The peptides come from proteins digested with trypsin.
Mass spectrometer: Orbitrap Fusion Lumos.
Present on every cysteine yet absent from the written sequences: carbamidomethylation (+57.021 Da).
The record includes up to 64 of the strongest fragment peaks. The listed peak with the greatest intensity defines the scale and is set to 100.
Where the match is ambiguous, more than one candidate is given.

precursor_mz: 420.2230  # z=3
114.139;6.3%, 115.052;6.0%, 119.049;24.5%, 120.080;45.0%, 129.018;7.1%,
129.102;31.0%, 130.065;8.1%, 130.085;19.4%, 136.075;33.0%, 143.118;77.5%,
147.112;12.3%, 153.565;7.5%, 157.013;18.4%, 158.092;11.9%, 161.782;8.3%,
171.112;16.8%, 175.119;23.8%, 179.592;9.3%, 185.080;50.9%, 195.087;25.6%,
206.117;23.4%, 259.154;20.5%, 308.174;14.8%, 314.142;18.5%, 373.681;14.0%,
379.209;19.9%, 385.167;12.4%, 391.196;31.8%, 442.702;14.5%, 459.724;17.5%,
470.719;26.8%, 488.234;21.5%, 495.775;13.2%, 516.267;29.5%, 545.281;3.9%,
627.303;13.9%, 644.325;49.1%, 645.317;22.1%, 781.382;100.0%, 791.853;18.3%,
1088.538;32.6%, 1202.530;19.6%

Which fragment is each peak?
mz,ion
175.119,y1
379.209,y3
516.267,y4
644.325,y5
781.382,y6
391.196,y6++
459.724,y7++
488.234,y8++
1088.538,y9
171.112,b2
308.174,b6++
158.092,y1-NH3
627.303,y5-NH3
143.118,a2
195.087,internal GH
120.080,immonium F

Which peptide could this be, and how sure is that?
  GLLGHHQHFGR | 99%

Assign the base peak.
The peak at m/z 781.382 is assigned to y6, which represents the last 6 residues (HQHFGR), charge 1+.

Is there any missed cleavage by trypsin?
Missed cleavages: none.

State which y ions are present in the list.
y1, y3, y4, y5, y6, y7, y8 and y9.

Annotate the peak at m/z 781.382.
Peak at m/z 781.382, assigned y6: the last 6 residues (HQHFGR), charge 1+.